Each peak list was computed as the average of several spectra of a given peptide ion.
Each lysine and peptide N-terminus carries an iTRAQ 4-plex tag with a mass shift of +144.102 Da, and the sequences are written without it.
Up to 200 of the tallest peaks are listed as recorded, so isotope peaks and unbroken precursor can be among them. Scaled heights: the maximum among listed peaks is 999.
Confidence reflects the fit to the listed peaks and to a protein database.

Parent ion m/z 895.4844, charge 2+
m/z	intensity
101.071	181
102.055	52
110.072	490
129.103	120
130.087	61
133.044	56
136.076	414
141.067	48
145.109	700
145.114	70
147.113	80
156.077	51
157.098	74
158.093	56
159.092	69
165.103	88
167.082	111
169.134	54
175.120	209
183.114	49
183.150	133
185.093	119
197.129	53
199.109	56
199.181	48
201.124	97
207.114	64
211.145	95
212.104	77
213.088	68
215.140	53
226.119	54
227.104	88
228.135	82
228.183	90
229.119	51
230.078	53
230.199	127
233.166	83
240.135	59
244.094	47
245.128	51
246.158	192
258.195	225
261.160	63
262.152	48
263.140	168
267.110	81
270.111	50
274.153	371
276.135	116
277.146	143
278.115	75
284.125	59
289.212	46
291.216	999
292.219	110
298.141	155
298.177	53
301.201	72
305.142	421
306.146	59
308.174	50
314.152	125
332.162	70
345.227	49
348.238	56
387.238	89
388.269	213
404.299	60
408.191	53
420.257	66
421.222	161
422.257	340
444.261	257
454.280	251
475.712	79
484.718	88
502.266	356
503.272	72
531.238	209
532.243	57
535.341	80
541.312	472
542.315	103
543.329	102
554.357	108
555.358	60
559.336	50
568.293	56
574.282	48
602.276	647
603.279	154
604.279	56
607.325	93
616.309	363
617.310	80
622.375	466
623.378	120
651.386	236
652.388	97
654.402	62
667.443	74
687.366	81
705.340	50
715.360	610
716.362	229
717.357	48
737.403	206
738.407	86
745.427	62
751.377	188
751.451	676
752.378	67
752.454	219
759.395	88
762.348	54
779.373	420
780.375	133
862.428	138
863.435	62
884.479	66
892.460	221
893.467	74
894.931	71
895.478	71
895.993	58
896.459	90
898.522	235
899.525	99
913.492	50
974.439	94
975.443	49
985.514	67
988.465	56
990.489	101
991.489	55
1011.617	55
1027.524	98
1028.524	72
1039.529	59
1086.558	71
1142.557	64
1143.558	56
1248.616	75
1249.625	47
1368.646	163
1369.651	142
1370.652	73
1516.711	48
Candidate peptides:
- IEDNYLFPISYK, 99%
PTMs: only the fixed ones
Calculated mass: 1788.9542 Da
Cleavages seen: 11 of 11
Stretches of unproven order: none
Matched peaks:
mz,ion
291.216,y1
454.280,y2
541.312,y3
654.402,y4
751.451,y5
898.522,y6
258.195,b1
387.238,b2
502.266,b3
616.309,b4
779.373,b5
892.460,b6
1039.529,b7
762.348,b5-NH3
230.199,a1
751.377,a5
895.478,parent^2
298.177,int. PIS
102.055,immonium E
136.076,immonium Y
145.109,whole tag
292.219,y1 isotope
503.272,b3 isotope
542.315,y3 isotope
617.310,b4 isotope
752.378,a5 isotope
752.454,y5 isotope
780.375,b5 isotope
893.467,b6 isotope
895.993,parent^2 isotope
899.525,y6 isotope

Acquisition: Material from Plasmodium falciparum was analysed. How were the ions fragmented? By HCD.